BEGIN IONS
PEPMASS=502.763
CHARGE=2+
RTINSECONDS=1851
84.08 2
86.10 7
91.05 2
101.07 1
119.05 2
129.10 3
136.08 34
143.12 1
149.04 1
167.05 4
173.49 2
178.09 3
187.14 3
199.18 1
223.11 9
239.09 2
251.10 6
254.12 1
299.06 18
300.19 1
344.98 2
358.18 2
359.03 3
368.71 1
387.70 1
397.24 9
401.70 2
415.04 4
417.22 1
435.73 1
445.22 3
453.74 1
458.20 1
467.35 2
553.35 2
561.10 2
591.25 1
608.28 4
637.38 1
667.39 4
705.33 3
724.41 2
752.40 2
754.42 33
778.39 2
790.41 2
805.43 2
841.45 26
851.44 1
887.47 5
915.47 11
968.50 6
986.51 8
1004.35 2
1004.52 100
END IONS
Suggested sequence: YSSNRPPIA
Reliability: 99%
PTMs: none; Theoretical neutral mass: 1003.5087 Da; Cleavages seen: 8 of 8; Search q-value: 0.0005; Species: Homo sapiens
Annotated peaks: imm. L/I 86.10 | imm. Y 136.08 | a2 223.11 | b2 251.10 | y3 300.19 | internal-SNR 358.18 | y7-H2O++ 368.71 | y4 397.24 | b7++ 401.70 | internal-SSNR 445.22 | y5 553.35 | b5-NH3 591.25 | b5 608.28 | y6 667.39 | b6 705.33 | y7 754.42 | y8 841.45 | a8 887.47 | b8 915.47 | precursor 1004.52

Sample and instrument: The sample was taken from Homo sapiens. Sample conditions: run type: fraction series; strain: SK-N-MC expressing HLA-A*02:01; material: cells; health: Ewing sarcoma; treatment: untreated; extract: HLA class I peptides (bb7.2 immunoprecipitation); fraction: 1. The peptides under study were measured in the absence of a protease digestion step. The spectra were recorded on Orbitrap Fusion.